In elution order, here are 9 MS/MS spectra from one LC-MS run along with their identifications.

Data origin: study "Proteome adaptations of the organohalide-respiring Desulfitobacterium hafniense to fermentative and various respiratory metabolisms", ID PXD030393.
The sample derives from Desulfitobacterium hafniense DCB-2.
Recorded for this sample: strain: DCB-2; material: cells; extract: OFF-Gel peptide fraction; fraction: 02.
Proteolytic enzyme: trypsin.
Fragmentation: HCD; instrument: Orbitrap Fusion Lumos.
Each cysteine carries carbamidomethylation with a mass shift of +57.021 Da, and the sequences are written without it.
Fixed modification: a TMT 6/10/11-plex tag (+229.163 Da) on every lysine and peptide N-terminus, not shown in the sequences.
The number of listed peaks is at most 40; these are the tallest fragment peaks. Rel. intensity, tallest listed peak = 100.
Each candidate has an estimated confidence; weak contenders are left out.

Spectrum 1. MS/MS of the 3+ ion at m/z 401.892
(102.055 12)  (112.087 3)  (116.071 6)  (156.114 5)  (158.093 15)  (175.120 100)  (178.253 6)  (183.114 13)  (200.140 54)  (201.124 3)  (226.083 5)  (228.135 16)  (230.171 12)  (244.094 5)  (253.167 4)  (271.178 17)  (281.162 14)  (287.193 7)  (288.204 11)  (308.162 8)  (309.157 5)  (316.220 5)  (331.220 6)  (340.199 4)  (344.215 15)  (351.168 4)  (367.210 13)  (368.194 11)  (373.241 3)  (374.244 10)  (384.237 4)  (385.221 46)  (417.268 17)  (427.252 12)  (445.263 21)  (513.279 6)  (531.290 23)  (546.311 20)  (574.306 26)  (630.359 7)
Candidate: GGTEVENLR - high, 99%
Formula: C47[13C]4H87N14[15N]O18; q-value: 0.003; Order not shown by the fragments: E6-N7
Peak annotations:
(102.055 12) [imm(E)]  (112.087 3) [imm(R-NH3)]  (116.071 6) [?]  (156.114 5) [?]  (158.093 15) [y1-NH3]  (175.120 100) [y1]  (178.253 6) [?]  (183.114 13) [?]  (200.140 54) [int(NL-CO)]  (201.124 3) [?]  (226.083 5) [int(EN-H2O)]  (228.135 16) [int(NL)]  (230.171 12) [tag ion]  (244.094 5) [int(EN)]  (253.167 4) [?]  (271.178 17) [y2-NH3]  (281.162 14) [?]  (287.193 7) [b1]  (288.204 11) [y2]  (308.162 8) [?]  (309.157 5) [?]  (316.220 5) [a2]  (331.220 6) [?]  (340.199 4) [?]  (344.215 15) [b2]  (351.168 4) [?]  (367.210 13) [?]  (368.194 11) [?]  (373.241 3) [?]  (374.244 10) [?]  (384.237 4) [y3-H2O]  (385.221 46) [y3-NH3]  (417.268 17) [a3]  (427.252 12) [b3-H2O]  (445.263 21) [b3]  (513.279 6) [y4-H2O]  (531.290 23) [y4]  (546.311 20) [a4]  (574.306 26) [b4]  (630.359 7) [y5]

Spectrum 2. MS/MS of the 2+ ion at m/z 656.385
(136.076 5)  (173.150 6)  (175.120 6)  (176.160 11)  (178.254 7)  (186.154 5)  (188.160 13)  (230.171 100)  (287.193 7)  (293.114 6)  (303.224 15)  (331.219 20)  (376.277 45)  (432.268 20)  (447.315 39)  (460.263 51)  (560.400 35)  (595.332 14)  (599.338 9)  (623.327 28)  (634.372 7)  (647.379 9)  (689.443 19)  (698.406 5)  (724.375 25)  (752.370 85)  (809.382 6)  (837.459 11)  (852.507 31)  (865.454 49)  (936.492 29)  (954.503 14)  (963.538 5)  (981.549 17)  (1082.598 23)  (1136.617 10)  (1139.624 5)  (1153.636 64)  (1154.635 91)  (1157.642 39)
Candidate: TEYELAK - high, 99%
Formula: C54[13C]8H100N10[15N]2O18; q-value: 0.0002; Order not shown by the fragments: none
Peak annotations:
(136.076 5) [imm(Y)]  (173.150 6) [?]  (175.120 6) [?]  (176.160 11) [?]  (178.254 7) [?]  (186.154 5) [?]  (188.160 13) [?]  (230.171 100) [tag ion]  (287.193 7) [?]  (293.114 6) [int(EY)]  (303.224 15) [a1]  (331.219 20) [b1]  (376.277 45) [y1]  (432.268 20) [a2]  (447.315 39) [y2]  (460.263 51) [b2]  (560.400 35) [y3]  (595.332 14) [a3]  (599.338 9) [?]  (623.327 28) [b3]  (634.372 7) [?]  (647.379 9) [prec-H2O++]  (689.443 19) [y4]  (698.406 5) [?]  (724.375 25) [a4]  (752.370 85) [b4]  (809.382 6) [?]  (837.459 11) [a5]  (852.507 31) [y5]  (865.454 49) [b5]  (936.492 29) [b6]  (954.503 14) [?]  (963.538 5) [y6-H2O]  (981.549 17) [y6]  (1082.598 23) [?]  (1136.617 10) [?]  (1139.624 5) [?]  (1153.636 64) [?]  (1154.635 91) [?]  (1157.642 39) [?]

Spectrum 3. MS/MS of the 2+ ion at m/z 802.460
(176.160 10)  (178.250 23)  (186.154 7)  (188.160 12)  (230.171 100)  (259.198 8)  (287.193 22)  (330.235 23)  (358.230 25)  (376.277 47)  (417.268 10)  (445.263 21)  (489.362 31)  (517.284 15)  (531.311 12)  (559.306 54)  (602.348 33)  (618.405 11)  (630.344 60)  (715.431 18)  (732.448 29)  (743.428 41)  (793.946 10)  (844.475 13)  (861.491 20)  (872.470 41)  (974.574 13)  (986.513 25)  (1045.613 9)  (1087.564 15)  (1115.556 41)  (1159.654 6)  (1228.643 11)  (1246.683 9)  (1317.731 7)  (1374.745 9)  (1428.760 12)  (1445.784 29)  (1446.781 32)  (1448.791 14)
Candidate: GASNALENELK - high, 99%
Formula: C63[13C]8H120N16[15N]2O23; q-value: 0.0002; Order not shown by the fragments: none
Peak annotations:
(176.160 10) [?]  (178.250 23) [?]  (186.154 7) [?]  (188.160 12) [?]  (230.171 100) [tag ion]  (259.198 8) [a1]  (287.193 22) [b1]  (330.235 23) [a2]  (358.230 25) [b2]  (376.277 47) [y1]  (417.268 10) [a3]  (445.263 21) [b3]  (489.362 31) [y2]  (517.284 15) [?]  (531.311 12) [a4]  (559.306 54) [b4]  (602.348 33) [a5]  (618.405 11) [y3]  (630.344 60) [b5]  (715.431 18) [a6]  (732.448 29) [y4]  (743.428 41) [b6]  (793.946 10) [prec-NH3++]  (844.475 13) [a7]  (861.491 20) [y5]  (872.470 41) [b7]  (974.574 13) [y6]  (986.513 25) [b8]  (1045.613 9) [y7]  (1087.564 15) [a9]  (1115.556 41) [b9]  (1159.654 6) [y8]  (1228.643 11) [b10]  (1246.683 9) [y9]  (1317.731 7) [y10]  (1374.745 9) [?]  (1428.760 12) [?]  (1445.784 29) [?]  (1446.781 32) [?]  (1448.791 14) [?]

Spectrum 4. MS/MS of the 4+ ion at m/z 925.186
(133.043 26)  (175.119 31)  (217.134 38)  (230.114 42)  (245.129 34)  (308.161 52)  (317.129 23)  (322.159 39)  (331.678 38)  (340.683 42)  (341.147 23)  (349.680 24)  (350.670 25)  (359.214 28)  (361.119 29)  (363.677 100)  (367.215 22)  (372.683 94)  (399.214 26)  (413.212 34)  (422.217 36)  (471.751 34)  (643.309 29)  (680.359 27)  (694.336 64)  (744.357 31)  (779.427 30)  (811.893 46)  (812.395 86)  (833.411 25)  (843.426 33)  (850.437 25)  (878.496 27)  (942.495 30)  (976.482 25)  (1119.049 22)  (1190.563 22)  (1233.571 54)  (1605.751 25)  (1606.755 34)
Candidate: EM[Oxidation]HTVVCAECGVETQVPFQPTSDRPVYCR - fairly high, 90%
Formula: C153[13C]4H246N43[15N]O51S4; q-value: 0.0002; Order not shown by the fragments: M2-H3, C7-V16, P17-D23, P25-C28
Peak annotations:
(133.043 26) [imm(C(cam))]  (175.119 31) [y1]  (217.134 38) [int(PF-CO)]  (230.114 42) [int(TQ)]  (245.129 34) [int(PF)]  (308.161 52) [?]  (317.129 23) [int(CGV)]  (322.159 39) [b3++]  (331.678 38) [?]  (340.683 42) [?]  (341.147 23) [?]  (349.680 24) [?]  (350.670 25) [?]  (359.214 28) [b1]  (361.119 29) [int(CAE)]  (363.677 100) [b4-H2O++]  (367.215 22) [?]  (372.683 94) [b4++]  (399.214 26) [?]  (413.212 34) [b5-H2O++]  (422.217 36) [b5++]  (471.751 34) [b6++]  (643.309 29) [b3]  (680.359 27) [b4-CH4SO]  (694.336 64) [y5]  (744.357 31) [b4]  (779.427 30) [b5-CH4SO]  (811.893 46) [y13++]  (812.395 86) [y13++ isotope]  (833.411 25) [y6-NH3]  (843.426 33) [b5]  (850.437 25) [y6]  (878.496 27) [b6-CH4SO]  (942.495 30) [b6]  (976.482 25) [?]  (1119.049 22) [?]  (1190.563 22) [?]  (1233.571 54) [y10-NH3]  (1605.751 25) [y13-NH3]  (1606.755 34) [y13-NH3 isotope]

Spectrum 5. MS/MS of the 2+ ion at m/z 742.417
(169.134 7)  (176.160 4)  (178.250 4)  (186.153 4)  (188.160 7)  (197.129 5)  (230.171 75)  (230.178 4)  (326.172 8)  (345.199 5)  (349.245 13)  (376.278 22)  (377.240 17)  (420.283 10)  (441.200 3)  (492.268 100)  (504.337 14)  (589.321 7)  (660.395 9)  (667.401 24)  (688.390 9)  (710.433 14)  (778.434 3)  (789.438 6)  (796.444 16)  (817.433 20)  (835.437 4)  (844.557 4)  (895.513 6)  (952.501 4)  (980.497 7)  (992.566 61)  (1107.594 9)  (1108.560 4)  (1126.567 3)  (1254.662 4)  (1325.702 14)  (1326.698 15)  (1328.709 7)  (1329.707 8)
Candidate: FDPVEYQK - high, 99%
Formula: C64[13C]8H108N12[15N]2O19; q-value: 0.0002; Order not shown by the fragments: none
Peak annotations:
(169.134 7) [int(PV-CO)]  (176.160 4) [?]  (178.250 4) [?]  (186.153 4) [?]  (188.160 7) [?]  (197.129 5) [int(PV)]  (230.171 75) [tag ion]  (230.178 4) [?]  (326.172 8) [int(PVE)]  (345.199 5) [?]  (349.245 13) [a1]  (376.278 22) [y1]  (377.240 17) [b1]  (420.283 10) [?]  (441.200 3) [int(DPVE)]  (492.268 100) [b2]  (504.337 14) [y2]  (589.321 7) [b3]  (660.395 9) [a4]  (667.401 24) [y3]  (688.390 9) [b4]  (710.433 14) [?]  (778.434 3) [y4-H2O]  (789.438 6) [a5]  (796.444 16) [y4]  (817.433 20) [b5]  (835.437 4) [?]  (844.557 4) [?]  (895.513 6) [y5]  (952.501 4) [a6]  (980.497 7) [b6]  (992.566 61) [y6]  (1107.594 9) [y7]  (1108.560 4) [b7]  (1126.567 3) [?]  (1254.662 4) [?]  (1325.702 14) [?]  (1326.698 15) [?]  (1328.709 7) [?]  (1329.707 8) [?]

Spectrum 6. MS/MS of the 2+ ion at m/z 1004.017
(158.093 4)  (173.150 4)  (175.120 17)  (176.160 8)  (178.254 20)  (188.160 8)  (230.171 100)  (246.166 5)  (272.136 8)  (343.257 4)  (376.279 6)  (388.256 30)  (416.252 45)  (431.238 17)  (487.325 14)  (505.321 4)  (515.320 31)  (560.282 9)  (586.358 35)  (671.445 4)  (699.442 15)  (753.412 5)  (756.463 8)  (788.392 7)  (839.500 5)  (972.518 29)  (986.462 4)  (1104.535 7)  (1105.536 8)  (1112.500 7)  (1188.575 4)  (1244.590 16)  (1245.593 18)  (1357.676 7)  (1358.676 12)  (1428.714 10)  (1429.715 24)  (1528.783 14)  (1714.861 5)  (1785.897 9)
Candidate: WVALGM[Oxidation]TNTVEEAANR - high, 99%
Formula: C83[13C]4H140N23[15N]O28S; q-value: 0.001; Order not shown by the fragments: T7-T9, V10-E11, A13-N15
Peak annotations:
(158.093 4) [y1-NH3]  (173.150 4) [?]  (175.120 17) [y1]  (176.160 8) [?]  (178.254 20) [?]  (188.160 8) [?]  (230.171 100) [tag ion]  (246.166 5) [?]  (272.136 8) [y2-NH3]  (343.257 4) [?]  (376.279 6) [?]  (388.256 30) [a1]  (416.252 45) [b1]  (431.238 17) [y4]  (487.325 14) [a2]  (505.321 4) [?]  (515.320 31) [b2]  (560.282 9) [y5]  (586.358 35) [b3]  (671.445 4) [a4]  (699.442 15) [b4]  (753.412 5) [?]  (756.463 8) [b5]  (788.392 7) [y7]  (839.500 5) [b6-CH4SO]  (972.518 29) [?]  (986.462 4) [y9-NH3]  (1104.535 7) [y10]  (1105.536 8) [y10 isotope]  (1112.500 7) [?]  (1188.575 4) [?]  (1244.590 16) [y12-CH4SO]  (1245.593 18) [y12-CH4SO isotope]  (1357.676 7) [y13-CH4SO]  (1358.676 12) [?]  (1428.714 10) [y14-CH4SO]  (1429.715 24) [?]  (1528.783 14) [?]  (1714.861 5) [?]  (1785.897 9) [?]

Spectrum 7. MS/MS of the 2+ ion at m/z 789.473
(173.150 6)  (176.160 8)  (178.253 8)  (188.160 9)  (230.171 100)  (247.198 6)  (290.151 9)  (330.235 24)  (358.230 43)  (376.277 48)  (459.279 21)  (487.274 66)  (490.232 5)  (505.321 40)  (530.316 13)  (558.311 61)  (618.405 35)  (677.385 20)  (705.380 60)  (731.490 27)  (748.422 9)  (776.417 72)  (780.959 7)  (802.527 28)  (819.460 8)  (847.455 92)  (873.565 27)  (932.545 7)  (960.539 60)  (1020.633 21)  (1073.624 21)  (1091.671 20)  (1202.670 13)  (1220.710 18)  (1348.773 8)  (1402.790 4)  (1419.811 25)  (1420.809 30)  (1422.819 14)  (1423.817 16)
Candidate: QEAFAALIEK - high, 99%
Formula: C67[13C]8H122N14[15N]2O20; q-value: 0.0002; Order not shown by the fragments: none
Peak annotations:
(173.150 6) [?]  (176.160 8) [?]  (178.253 8) [?]  (188.160 9) [?]  (230.171 100) [tag ion]  (247.198 6) [?]  (290.151 9) [int(AFA)]  (330.235 24) [a1]  (358.230 43) [b1]  (376.277 48) [y1]  (459.279 21) [a2]  (487.274 66) [b2]  (490.232 5) [?]  (505.321 40) [y2]  (530.316 13) [a3]  (558.311 61) [b3]  (618.405 35) [y3]  (677.385 20) [a4]  (705.380 60) [b4]  (731.490 27) [y4]  (748.422 9) [a5]  (776.417 72) [b5]  (780.959 7) [prec-NH3++]  (802.527 28) [y5]  (819.460 8) [a6]  (847.455 92) [b6]  (873.565 27) [y6]  (932.545 7) [a7]  (960.539 60) [b7]  (1020.633 21) [y7]  (1073.624 21) [b8]  (1091.671 20) [y8]  (1202.670 13) [b9]  (1220.710 18) [y9]  (1348.773 8) [?]  (1402.790 4) [?]  (1419.811 25) [?]  (1420.809 30) [?]  (1422.819 14) [?]  (1423.817 16) [?]

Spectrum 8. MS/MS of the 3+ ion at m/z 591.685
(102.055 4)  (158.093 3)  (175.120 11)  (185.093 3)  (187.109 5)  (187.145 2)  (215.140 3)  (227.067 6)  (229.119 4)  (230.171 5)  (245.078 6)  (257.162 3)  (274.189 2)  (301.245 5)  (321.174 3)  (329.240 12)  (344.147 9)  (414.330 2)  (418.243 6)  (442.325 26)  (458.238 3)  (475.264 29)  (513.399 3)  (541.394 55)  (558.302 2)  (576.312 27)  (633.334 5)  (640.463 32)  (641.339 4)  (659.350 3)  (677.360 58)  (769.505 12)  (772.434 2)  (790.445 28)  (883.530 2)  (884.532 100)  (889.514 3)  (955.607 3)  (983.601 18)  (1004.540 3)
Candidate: VLVVEDVITTGGSVR - high, 99%
Formula: C75[13C]4H138N19[15N]O25; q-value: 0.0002; Order not shown by the fragments: G12-S13
Peak annotations:
(102.055 4) [imm(E)]  (158.093 3) [y1-NH3]  (175.120 11) [y1]  (185.093 3) [?]  (187.109 5) [int(SV)]  (187.145 2) [int(IT-CO)]  (215.140 3) [int(IT)]  (227.067 6) [int(ED-H2O)]  (229.119 4) [int(VE)]  (230.171 5) [tag ion]  (245.078 6) [int(ED)]  (257.162 3) [y2-NH3]  (274.189 2) [y2]  (301.245 5) [a1]  (321.174 3) [?]  (329.240 12) [b1]  (344.147 9) [int(VED)]  (414.330 2) [a2]  (418.243 6) [y4]  (442.325 26) [b2]  (458.238 3) [y5-NH3]  (475.264 29) [y5]  (513.399 3) [a3]  (541.394 55) [b3]  (558.302 2) [y6-H2O]  (576.312 27) [y6]  (633.334 5) [?]  (640.463 32) [b4]  (641.339 4) [?]  (659.350 3) [y7-H2O]  (677.360 58) [y7]  (769.505 12) [b5]  (772.434 2) [y8-H2O]  (790.445 28) [y8]  (883.530 2) [?]  (884.532 100) [b6]  (889.514 3) [y9]  (955.607 3) [a7]  (983.601 18) [b7]  (1004.540 3) [y10]

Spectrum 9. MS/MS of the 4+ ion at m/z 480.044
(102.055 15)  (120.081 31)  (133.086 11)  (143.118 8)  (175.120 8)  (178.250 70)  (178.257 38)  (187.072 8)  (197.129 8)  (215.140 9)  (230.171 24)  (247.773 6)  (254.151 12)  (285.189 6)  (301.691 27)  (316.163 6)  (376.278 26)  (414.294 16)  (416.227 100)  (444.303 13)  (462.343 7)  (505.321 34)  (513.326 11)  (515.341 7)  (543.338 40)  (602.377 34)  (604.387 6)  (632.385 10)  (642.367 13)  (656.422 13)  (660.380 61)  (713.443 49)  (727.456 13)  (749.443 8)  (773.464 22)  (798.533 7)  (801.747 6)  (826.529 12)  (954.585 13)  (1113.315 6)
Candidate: LAELGLAGITFPEK - high, 99%
Formula: C84[13C]8H151N17[15N]2O24; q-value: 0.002; Order not shown by the fragments: L1-A2, A7-G8, I9-T10
Peak annotations:
(102.055 15) [imm(E)]  (120.081 31) [imm(F)]  (133.086 11) [?]  (143.118 8) [?]  (175.120 8) [?]  (178.250 70) [?]  (178.257 38) [?]  (187.072 8) [?]  (197.129 8) [?]  (215.140 9) [?]  (230.171 24) [tag ion]  (247.773 6) [?]  (254.151 12) [?]  (285.189 6) [?]  (301.691 27) [y3++]  (316.163 6) [?]  (376.278 26) [y1]  (414.294 16) [b2]  (416.227 100) [?]  (444.303 13) [?]  (462.343 7) [?]  (505.321 34) [y2]  (513.326 11) [?]  (515.341 7) [a3]  (543.338 40) [b3]  (602.377 34) [y3]  (604.387 6) [?]  (632.385 10) [?]  (642.367 13) [?]  (656.422 13) [b4]  (660.380 61) [?]  (713.443 49) [b5]  (727.456 13) [?]  (749.443 8) [y4]  (773.464 22) [?]  (798.533 7) [a6]  (801.747 6) [?]  (826.529 12) [b6]  (954.585 13) [b8]  (1113.315 6) [?]